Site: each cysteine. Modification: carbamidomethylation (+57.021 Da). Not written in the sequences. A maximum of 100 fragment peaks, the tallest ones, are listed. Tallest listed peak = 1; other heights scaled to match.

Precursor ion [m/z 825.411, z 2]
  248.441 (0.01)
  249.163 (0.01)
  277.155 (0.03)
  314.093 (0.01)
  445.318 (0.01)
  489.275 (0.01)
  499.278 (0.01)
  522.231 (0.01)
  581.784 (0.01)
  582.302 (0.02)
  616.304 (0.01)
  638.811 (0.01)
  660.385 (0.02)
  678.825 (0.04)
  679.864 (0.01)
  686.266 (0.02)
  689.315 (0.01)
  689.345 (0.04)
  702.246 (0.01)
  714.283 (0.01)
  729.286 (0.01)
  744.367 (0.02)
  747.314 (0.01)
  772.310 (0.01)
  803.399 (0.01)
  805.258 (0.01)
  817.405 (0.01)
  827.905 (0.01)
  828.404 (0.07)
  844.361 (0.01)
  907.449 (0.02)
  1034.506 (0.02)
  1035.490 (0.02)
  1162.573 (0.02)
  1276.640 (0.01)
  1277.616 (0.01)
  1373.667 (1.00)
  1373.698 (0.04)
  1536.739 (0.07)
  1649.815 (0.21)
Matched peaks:
249.163 → a2
277.155 → b2
581.784 → y10^2+
616.304 → b5
638.811 → y11^2+
660.385 → y6
678.825 → y12-NH3^2+
714.283 → internal PNQQMD
744.367 → b6
1034.506 → y9
1162.573 → y10
1276.640 → y11
1373.667 → y12
1536.739 → y13
1649.815 → parent
Leading candidate: IYPNQQMDSELIAK [confident, 99%]
Mods: none
Theoretical neutral mass: 1648.8131 Da
Matched intensity: 77%
Bonds covered: 7 of 13
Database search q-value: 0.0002
Organism: Caulobacter vibrioides

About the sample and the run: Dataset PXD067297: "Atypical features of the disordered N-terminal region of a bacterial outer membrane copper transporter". Species: Caulobacter vibrioides NA1000. Conditions of this sample: strain: NA1000; medium: PYE. Digestion was done with trypsin. Instrument: timsTOF Pro.